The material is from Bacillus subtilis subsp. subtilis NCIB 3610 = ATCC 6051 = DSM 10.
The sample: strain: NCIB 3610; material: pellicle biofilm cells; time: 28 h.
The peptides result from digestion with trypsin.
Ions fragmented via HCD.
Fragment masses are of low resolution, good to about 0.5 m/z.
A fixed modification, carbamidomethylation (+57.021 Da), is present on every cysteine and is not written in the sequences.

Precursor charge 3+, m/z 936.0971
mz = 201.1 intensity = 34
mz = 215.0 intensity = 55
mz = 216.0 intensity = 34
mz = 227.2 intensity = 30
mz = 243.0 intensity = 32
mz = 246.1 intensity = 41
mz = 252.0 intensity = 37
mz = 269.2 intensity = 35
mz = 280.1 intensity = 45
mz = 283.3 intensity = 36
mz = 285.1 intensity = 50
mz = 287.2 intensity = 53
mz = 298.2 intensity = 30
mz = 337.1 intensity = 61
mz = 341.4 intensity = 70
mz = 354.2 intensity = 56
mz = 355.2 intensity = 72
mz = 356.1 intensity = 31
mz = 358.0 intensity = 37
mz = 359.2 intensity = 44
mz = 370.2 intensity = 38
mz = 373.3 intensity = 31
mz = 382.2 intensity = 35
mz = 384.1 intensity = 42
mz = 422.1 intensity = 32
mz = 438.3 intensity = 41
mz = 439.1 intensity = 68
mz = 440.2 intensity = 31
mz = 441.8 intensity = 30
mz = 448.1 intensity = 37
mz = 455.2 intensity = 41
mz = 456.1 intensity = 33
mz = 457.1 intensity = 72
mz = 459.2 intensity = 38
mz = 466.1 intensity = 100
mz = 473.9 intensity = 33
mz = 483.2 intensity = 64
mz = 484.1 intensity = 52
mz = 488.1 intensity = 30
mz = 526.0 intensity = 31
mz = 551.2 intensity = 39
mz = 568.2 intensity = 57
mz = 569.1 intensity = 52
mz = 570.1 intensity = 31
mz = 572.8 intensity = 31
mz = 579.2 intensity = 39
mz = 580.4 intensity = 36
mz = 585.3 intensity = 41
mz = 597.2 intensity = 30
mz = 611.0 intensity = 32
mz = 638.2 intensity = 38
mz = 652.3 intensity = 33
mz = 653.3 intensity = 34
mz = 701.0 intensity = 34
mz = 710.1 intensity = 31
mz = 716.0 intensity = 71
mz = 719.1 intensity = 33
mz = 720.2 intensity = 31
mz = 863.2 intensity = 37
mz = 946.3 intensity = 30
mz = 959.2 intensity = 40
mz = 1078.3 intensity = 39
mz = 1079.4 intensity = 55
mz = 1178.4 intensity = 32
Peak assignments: 457.1 y3 +YM[Oxidation]K, 585.3 y5 +GA, 716.0 y6 +M, 959.2 y9 +SGV, 285.1 b2 +HF, 459.2 b4 +SS, 719.1 b6 +PY, 863.2 b8 +SG
Top candidate: HFSSPYSGTIEDPVTGTASGVMGAYM[Oxidation]K [probable]
PTMs: oxidation on M26
Elemental formula: C122H184N30O42S2
Calculated monoisotopic mass: 2805.2626 Da
Mass error: +2.5 ppm
Explained intensity: 14%
Backbone bonds with an ion: 8 of 26
Species: Bacillus subtilis
Observed mass: 2805.269 Da
Order not fixed by the main ion series: H1-F2, P5-Y6, S7-G8, T9-A18, S19-V21, G23-A24, Y25-K27